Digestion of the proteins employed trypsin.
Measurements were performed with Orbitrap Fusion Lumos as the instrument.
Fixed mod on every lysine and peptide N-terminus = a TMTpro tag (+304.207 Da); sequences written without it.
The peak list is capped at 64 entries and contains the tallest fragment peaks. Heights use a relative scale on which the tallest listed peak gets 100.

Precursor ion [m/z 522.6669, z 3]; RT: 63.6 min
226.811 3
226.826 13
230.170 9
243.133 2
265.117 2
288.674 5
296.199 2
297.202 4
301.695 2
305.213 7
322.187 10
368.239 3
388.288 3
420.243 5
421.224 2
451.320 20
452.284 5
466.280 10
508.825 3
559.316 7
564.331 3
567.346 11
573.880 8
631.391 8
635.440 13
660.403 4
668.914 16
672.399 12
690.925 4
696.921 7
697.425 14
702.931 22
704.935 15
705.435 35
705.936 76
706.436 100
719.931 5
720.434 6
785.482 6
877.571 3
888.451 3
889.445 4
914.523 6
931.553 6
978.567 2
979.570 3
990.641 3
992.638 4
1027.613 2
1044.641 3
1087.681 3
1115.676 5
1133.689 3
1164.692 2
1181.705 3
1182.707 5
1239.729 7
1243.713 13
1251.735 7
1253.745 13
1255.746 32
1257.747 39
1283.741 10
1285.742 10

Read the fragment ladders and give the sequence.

Taking the precursor at m/z 522.6669 with its charge of 3+, we get a neutral mass of 1564.979 Da.

y series, C-terminal residue first, counted from water plus a proton (19.018):
y1 451.320: +432.302 = K(+304.21)
y3 635.440: +184.120 = a gap consistent with A + L/I
y5 877.571: +242.131 = a gap consistent with E + L/I
y6 990.641: +113.070 = L/I
MH+ - last y ion: 575.35 = a gap consistent with D + R, after taking off the terminal +304.21

In the b series, reading runs from the N-terminus and begins at a proton (1.007):
b1 420.243: +419.236 = D with the terminal +304.21
b? 931.553: +511.310 = a stretch of undetermined residues
b? 1044.641: +113.088 = L/I
b? 1115.676: +71.035 = A
The gap from the last b ion to the whole peptide (MH+, less water) is 432.30, which corresponds to K(+304.21)

Across the two ladders, b 420.243 to the complement of y 990.641: 156.11 = R

Partial sequence: DRL(242.131 Da)LAK. I and L are not distinguished.

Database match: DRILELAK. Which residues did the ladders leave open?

- LE: calculated 242.127, observed 242.131
The peptide's calculated mass is 1564.980 Da.

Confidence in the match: 99%
Marked peaks:
b2++	288.674
tag ion	305.213
b1	420.243
y1	451.320
b5++	466.280
b2-NH3	559.316
y7++	573.880
y3	635.440
b3-NH3	672.399
b4-NH3	785.482
y5	877.571
b5-NH3	914.523
b5	931.553
y6	990.641
b6-NH3	1027.613
b6	1044.641
a7	1087.681
b7	1115.676